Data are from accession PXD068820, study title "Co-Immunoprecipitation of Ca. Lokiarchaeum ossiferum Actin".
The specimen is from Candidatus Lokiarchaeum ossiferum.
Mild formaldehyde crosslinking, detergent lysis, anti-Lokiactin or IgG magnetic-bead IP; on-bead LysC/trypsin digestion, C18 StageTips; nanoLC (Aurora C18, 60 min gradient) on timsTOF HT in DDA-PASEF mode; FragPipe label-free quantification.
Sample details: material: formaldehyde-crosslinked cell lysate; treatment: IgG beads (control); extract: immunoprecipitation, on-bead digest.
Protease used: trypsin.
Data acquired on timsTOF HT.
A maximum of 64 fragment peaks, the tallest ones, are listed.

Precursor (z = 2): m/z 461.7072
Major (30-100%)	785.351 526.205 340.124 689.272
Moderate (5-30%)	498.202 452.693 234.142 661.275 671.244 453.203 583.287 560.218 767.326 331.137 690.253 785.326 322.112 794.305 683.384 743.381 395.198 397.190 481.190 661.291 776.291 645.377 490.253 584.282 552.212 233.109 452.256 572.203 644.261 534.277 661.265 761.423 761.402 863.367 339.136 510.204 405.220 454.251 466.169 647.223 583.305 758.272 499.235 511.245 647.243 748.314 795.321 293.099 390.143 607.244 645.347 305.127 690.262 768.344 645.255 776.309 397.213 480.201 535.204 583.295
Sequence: HSDWYSK
Confidence in the match: 0.98
Error: +1.9 ppm
Matched intensity: 38%
Backbone bonds with an ion: 5 of 6
Protein match: Methyltransferase type 11 domain-containing protein (NEF87_004355, A0ABY6HX13)
Residues: 65-71
Neutral mass: 921.400 Da
Explained peaks: y2 +SK at 234.14 | y3 +Y at 397.21 | y4 +W at 583.29 | y6 +SD at 785.35 | b3 +HSD at 340.12 | b4 +W at 526.21 | b5 +Y at 689.27 | b6 +S at 776.31 | y6-18 at 767.33 | b3-18 at 322.11 | a5 at 661.28 | parent-18^2 at 452.69 | internal SDWY at 552.21